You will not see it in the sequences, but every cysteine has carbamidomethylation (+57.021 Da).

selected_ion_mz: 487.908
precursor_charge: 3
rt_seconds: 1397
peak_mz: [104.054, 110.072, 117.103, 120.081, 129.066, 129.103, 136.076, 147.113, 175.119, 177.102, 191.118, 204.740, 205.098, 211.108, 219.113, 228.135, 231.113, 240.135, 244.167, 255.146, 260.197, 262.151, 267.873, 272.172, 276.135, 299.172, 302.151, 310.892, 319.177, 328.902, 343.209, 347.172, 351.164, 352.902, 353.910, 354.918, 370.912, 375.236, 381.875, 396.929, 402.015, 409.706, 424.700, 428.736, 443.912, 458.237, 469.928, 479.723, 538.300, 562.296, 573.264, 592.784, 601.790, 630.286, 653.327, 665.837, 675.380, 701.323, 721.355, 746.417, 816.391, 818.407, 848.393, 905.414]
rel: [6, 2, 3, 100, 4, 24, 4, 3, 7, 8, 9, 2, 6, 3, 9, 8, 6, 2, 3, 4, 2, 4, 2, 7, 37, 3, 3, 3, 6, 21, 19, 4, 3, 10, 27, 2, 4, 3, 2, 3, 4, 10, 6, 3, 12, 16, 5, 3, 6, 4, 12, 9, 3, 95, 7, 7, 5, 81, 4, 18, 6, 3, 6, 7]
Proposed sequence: MKEEKYDYISR
Confidence in the match: 0.90
Backbone bonds with an ion: 8 of 10; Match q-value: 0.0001; Protein match: Probable JmjC domain-containing histone demethylation protein 2C (JMJD1C, Q15652); Protein positions: 327-337; Taxon: Homo sapiens; Measured neutral mass: 1460.702 Da
Annotation: y1 at 175.119; y2 at 262.151; y3 at 375.236; y4 at 538.300; y5 at 653.327; y6 at 816.391; y9 2+ at 601.790; y10 2+ at 665.837; y9-H2O 2+ at 592.784; imm. M at 104.054; imm. Y at 136.076
Likely interfering peptide: VQAINVSSR, 2+, precursor 487.28. Ions: b2 at 228.135; b3 at 299.172; y5 at 562.296; y6 at 675.380; y7 at 746.417

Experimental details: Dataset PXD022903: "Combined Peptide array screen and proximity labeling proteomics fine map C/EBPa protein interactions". Organism: Homo sapiens. NB4 cells grown with 1 mM biotin and doxycycline for 24 h, RIPA lysis, neutravidin-agarose pulldown, LysC/trypsin digestion, C18 stage tips; Easy-nLC1200, 2 h C18 gradient, Q Exactive HF-X, DDA top20, label-free quantification. Sample details: strain: NB4; material: cells; extract: neutravidin pulldown of biotinylated proteins; method: BioID, label-free DDA, Q Exactive HF-X. Protease: trypsin. The spectra were recorded with HCD fragmentation.